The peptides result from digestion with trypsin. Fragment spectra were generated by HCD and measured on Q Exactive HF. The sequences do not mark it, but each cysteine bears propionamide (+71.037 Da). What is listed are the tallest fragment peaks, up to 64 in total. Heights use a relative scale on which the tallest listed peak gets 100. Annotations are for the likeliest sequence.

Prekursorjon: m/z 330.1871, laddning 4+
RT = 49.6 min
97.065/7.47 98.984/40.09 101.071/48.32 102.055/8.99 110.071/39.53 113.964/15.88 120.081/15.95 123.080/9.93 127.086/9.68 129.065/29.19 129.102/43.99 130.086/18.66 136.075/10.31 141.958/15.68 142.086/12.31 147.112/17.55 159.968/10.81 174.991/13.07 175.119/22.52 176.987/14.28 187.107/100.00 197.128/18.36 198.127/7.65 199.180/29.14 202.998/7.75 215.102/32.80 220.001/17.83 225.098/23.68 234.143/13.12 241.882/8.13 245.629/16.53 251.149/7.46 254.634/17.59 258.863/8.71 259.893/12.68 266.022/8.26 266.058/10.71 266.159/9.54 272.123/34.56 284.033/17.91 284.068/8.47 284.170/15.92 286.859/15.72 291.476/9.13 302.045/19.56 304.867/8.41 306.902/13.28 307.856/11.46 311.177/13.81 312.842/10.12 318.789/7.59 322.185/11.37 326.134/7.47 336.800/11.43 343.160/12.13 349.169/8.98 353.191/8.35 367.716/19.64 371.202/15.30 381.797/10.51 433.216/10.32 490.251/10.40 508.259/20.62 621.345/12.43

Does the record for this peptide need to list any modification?
No, none to report.

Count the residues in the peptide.
12 residues.

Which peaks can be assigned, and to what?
[(147.112, "y1 +K"), (284.170, "y2 +H"), (371.202, "y3 +S"), (508.259, "y4 +H"), (254.634, "y4^2"), (621.345, "y5 +L"), (311.177, "y5^2"), (367.716, "y6^2 +L"), (215.102, "b2 +DV"), (272.123, "b3 +G"), (343.160, "b4 +A"), (129.102, "y1-H2O"), (130.086, "y1-NH3"), (266.159, "y2-H2O"), (353.191, "y3-H2O"), (490.251, "y4-H2O"), (245.629, "y4-H2O^2"), (187.107, "a2"), (101.071, "imm. Q"), (110.071, "imm. H")]

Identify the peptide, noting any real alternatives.
DVGAQILLHSHK
Est. probability: 99%

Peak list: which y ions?
y1, y2, y3, y4, y5 and y6.